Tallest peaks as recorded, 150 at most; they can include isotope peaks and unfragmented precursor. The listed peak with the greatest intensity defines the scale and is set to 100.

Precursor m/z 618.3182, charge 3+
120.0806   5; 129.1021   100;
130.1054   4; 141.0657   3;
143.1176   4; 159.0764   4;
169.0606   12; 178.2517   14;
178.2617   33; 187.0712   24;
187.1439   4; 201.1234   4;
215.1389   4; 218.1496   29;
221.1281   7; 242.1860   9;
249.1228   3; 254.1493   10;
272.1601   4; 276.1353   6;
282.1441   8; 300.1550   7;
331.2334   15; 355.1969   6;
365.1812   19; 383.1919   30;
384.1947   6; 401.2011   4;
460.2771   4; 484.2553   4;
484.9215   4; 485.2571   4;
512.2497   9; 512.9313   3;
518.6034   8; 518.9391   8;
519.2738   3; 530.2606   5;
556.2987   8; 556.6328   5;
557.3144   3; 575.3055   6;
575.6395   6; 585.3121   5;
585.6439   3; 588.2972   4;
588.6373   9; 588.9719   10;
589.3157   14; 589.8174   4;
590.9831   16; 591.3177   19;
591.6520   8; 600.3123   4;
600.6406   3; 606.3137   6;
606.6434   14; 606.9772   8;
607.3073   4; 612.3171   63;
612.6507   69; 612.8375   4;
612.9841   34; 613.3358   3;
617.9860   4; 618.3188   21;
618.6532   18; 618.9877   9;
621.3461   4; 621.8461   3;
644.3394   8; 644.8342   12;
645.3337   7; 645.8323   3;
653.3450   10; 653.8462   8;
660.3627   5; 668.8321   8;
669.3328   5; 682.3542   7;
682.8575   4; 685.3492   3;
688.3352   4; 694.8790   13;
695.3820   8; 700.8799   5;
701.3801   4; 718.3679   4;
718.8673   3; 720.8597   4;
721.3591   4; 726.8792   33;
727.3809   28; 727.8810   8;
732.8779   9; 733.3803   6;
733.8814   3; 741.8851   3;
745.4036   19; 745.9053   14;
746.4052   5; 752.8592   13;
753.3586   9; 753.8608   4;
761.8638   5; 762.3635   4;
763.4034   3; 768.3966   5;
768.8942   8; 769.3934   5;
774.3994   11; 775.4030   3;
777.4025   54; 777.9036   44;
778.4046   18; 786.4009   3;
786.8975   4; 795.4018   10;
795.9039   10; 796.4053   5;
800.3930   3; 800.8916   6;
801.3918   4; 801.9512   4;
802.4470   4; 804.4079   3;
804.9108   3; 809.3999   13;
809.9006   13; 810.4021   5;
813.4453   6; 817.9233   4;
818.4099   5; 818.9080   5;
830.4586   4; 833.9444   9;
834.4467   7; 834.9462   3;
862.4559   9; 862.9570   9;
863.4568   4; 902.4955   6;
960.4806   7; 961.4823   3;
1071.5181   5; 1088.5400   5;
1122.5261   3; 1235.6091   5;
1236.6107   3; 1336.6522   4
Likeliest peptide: EGLTFQM[+15.9949]KKNAEELKA - almost certain
Modifications: oxidation on M7
Monoisotopic mass: 1851.9400 Da
Error: -3.9 ppm
Bonds covered: 11 of 15
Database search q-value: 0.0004
From protein: Apolipoprotein A-IV (APOA4, P06727)
Location: 239-254
Organism: Homo sapiens
Ion assignments:
218.1496 → y2 +KA
331.2334 → y3 +L
460.2771 → y4 +E
589.3157 → y5 +E
774.3994 → y7 +NA
902.4955 → y8 +K
653.3450 → y11²⁺ +QM[+15.9949]K
726.8792 → y12²⁺ +F
777.4025 → y13²⁺ +T
518.6034 → y13³⁺
833.9444 → y14²⁺ +L
556.2987 → y14³⁺
862.4559 → y15²⁺ +G
575.3055 → y15³⁺
187.0712 → b2 +EG
300.1550 → b3 +L
401.2011 → b4 +T
761.8638 → b13²⁺
818.4099 → b14²⁺ +L
201.1234 → y2-NH3
621.3461 → y11-CH4SO²⁺
644.3394 → y11-H2O²⁺
644.8342 → y11-NH3²⁺
694.8790 → y12-CH4SO²⁺
718.3679 → y12-NH3²⁺
745.4036 → y13-CH4SO²⁺
768.3966 → y13-H2O²⁺
768.8942 → y13-NH3²⁺
801.9512 → y14-CH4SO²⁺
830.4586 → y15-CH4SO²⁺
169.0606 → b2-H2O
282.1441 → b3-H2O
383.1919 → b4-H2O
530.2606 → b5-H2O
588.2972 → b10-H2O²⁺
688.3352 → b12-H2O²⁺
752.8592 → b13-H2O²⁺
809.3999 → b14-H2O²⁺
159.0764 → a2
272.1601 → a3
612.3171 → precursor-H2O³⁺
618.3188 → precursor³⁺
187.1439 → LT-CO internal
215.1389 → LT internal
221.1281 → TF-CO internal
242.1860 → LK internal
249.1228 → TF internal
276.1353 → FQ internal
120.0806 → F immonium
384.1947 → b4-H2O isotope
518.9391 → y13³⁺ isotope
519.2738 → y13³⁺ 2nd isotope
556.6328 → y14³⁺ isotope
575.6395 → y15³⁺ isotope
612.6507 → precursor-H2O³⁺ isotope
612.9841 → precursor-H2O³⁺ 2nd isotope
618.6532 → precursor³⁺ isotope
618.9877 → precursor³⁺ 2nd isotope
621.8461 → y11-CH4SO²⁺ isotope
645.3337 → y11-NH3²⁺ isotope
645.8323 → y11-NH3²⁺ 2nd isotope
653.8462 → y11²⁺ isotope
695.3820 → y12-CH4SO²⁺ isotope
718.8673 → y12-NH3²⁺ isotope
727.3809 → y12²⁺ isotope
727.8810 → y12²⁺ 2nd isotope
745.9053 → y13-CH4SO²⁺ isotope
746.4052 → y13-CH4SO²⁺ 2nd isotope
753.3586 → b13-H2O²⁺ isotope
753.8608 → b13-H2O²⁺ 2nd isotope
762.3635 → b13²⁺ isotope
769.3934 → y13-NH3²⁺ isotope
775.4030 → y7 isotope
777.9036 → y13²⁺ isotope
778.4046 → y13²⁺ 2nd isotope
802.4470 → y14-CH4SO²⁺ isotope
809.9006 → b14-H2O²⁺ isotope
810.4021 → b14-H2O²⁺ 2nd isotope
818.9080 → b14²⁺ isotope
834.4467 → y14²⁺ isotope
834.9462 → y14²⁺ 2nd isotope
862.9570 → y15²⁺ isotope
863.4568 → y15²⁺ 2nd isotope

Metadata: This one is from Homo sapiens. Sample details: material: brain tumor tissue; clinical group: medulloblastoma; extract: HLA class II immunoprecipitation (Tü39 and L243). Protease treatment was omitted before the peptides were measured. Tandem mass spectra were obtained on Orbitrap Fusion Lumos by means of HCD fragmentation.